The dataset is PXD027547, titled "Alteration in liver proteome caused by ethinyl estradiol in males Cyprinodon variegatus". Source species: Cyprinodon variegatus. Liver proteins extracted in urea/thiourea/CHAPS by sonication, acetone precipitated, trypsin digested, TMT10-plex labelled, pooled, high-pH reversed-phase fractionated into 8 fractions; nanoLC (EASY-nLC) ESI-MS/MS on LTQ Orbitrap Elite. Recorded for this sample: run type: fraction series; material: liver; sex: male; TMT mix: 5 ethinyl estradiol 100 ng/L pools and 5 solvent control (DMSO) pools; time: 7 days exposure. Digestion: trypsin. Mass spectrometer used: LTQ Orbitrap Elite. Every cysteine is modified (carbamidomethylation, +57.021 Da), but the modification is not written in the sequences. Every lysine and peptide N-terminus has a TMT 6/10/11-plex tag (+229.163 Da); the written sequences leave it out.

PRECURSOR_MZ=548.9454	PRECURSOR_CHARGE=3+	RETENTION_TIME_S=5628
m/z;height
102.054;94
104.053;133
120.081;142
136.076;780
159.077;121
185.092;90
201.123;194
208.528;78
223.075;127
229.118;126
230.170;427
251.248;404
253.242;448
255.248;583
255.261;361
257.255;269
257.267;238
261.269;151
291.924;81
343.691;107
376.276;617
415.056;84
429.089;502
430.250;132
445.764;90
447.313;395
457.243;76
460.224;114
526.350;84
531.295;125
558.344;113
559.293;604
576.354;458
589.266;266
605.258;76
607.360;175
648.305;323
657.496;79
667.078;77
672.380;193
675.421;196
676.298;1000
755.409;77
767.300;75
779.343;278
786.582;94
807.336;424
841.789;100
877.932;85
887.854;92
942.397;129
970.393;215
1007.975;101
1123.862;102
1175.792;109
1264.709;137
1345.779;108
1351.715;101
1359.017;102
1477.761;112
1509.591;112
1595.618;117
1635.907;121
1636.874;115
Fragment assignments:
102.054  E immonium
104.053  M immonium
136.076  Y immonium
230.170  cleaved tag
376.276  y1
447.313  y2
460.224  b2
558.344  y3-H2O
576.354  y3
589.266  b3
648.305  a4
675.421  y4
676.298  b4
779.343  a5
807.336  b5
970.393  b6
Candidate: DDESMYVEAK, 0.99
Modified residues: only the fixed ones | Formula: C65[13C]8H115N13[15N]2O25S | Calculated monoisotopic mass: 1643.8118 Da | Bonds covered: 8 of 9 | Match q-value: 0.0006 | Precursor neutral mass: 1643.814 Da